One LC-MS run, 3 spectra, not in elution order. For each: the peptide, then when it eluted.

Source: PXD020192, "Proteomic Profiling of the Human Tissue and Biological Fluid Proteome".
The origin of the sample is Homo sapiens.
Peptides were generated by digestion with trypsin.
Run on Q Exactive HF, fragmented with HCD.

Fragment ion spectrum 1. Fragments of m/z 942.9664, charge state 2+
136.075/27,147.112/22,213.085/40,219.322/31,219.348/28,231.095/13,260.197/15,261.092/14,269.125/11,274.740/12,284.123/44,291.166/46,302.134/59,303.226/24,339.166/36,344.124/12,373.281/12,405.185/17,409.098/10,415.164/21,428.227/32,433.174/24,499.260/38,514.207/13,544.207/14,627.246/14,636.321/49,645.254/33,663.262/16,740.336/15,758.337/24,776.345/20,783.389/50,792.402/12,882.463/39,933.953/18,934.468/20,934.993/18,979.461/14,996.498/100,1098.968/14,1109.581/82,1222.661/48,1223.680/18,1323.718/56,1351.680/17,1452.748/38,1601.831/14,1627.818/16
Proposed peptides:
1. ETAMETLINVFHAHSGK | confident
Marked peaks: 147.112 is y1 +K; 291.166 is y3 +SG; 428.227 is y4 +H; 499.260 is y5 +A; 636.321 is y6 +H; 783.389 is y7 +F; 882.463 is y8 +V; 996.498 is y9 +N; 1109.581 is y10 +I; 1222.661 is y11 +L; 1323.718 is y12 +T; 1452.748 is y13 +E; 792.402 is y14²⁺ +M; 231.095 is b2 +ET; 302.134 is b3 +A; 433.174 is b4 +M; 663.262 is b6 +ET; 776.345 is b7 +L; 979.461 is y9-NH3; 213.085 is b2-H2O; 284.123 is b3-H2O; 415.164 is b4-H2O; 544.207 is b5-H2O; 645.254 is b6-H2O; 758.337 is b7-H2O; 933.953 is precursor-H2O²⁺; 261.092 is internal-ME
Retention time: 114.0 min

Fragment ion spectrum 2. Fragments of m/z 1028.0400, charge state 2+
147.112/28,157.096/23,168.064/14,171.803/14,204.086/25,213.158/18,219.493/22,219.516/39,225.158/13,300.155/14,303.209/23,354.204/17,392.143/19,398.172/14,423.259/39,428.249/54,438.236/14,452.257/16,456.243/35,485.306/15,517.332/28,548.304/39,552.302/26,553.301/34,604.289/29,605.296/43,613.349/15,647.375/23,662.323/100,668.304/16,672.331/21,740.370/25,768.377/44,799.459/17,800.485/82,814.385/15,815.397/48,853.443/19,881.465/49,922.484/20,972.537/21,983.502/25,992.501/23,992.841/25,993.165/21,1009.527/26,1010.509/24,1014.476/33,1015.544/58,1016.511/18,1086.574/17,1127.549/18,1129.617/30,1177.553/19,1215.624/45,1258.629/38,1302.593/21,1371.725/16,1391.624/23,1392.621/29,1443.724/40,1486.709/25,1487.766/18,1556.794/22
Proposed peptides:
1. GVEGLIDIENPNR(+0.98)VAQTTK | probable
Marked peaks: 147.112 is y1 +K; 548.304 is y5; 647.375 is y6 +V; 1015.544 is y9 +PNR(+0.98); 1129.617 is y10 +N; 1258.629 is y11 +E; 1371.725 is y12 +I; 157.096 is b2 +GV; 456.243 is b5 +EGL; 438.236 is b5-H2O; 428.249 is a5
Retention time: 63.7 min

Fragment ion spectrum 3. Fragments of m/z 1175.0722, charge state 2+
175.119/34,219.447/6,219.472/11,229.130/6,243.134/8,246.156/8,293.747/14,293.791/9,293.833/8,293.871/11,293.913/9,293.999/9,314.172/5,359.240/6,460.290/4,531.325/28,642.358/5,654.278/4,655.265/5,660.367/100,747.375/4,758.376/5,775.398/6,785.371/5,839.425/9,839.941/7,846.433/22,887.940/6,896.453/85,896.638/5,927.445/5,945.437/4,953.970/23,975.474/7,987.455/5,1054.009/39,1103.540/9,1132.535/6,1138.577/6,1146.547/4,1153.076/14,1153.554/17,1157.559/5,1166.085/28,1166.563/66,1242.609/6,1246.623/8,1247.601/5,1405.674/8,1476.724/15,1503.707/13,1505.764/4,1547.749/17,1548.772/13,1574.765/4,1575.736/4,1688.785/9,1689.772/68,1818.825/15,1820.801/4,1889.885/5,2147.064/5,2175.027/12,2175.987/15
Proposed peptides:
1. LEAEN(+0.98)NLAAYRQEADEATLAR | probable
Marked peaks: 175.119 is y1 +R; 246.156 is y2 +A; 359.240 is y3 +L; 460.290 is y4 +T; 531.325 is y5 +A; 660.367 is y6 +E; 775.398 is y7 +D; 846.433 is y8 +A; 975.474 is y9 +E; 1103.540 is y10 +Q; 747.375 is y13²⁺ +AYR; 839.425 is y15²⁺ +LA; 896.453 is y16²⁺ +N; 953.970 is y17²⁺ +N(+0.98); 1054.009 is y19²⁺ +AE; 243.134 is b2 +LE; 314.172 is b3 +A; 785.371 is b7; 927.445 is b9 +AA; 1246.623 is b11 +YR; 1503.707 is b13 +QE; 1574.765 is b14 +A; 1689.772 is b15 +D; 1818.825 is b16 +E; 1889.885 is b17 +A; 945.437 is b17²⁺; 2175.027 is b20 +TLA; 229.130 is y2-NH3; 642.358 is y6-H2O; 758.376 is y7-NH3; 1242.609 is y11-NH3; 1405.674 is y12-NH3; 1476.724 is y13-NH3; 1547.749 is y14-NH3; 887.940 is y16-NH3²⁺; 654.278 is b6-H2O; 655.265 is b6-NH3; 987.455 is b18-NH3²⁺; 1166.085 is precursor-H2O²⁺; 1166.563 is precursor-NH3²⁺
Retention time: 57.1 min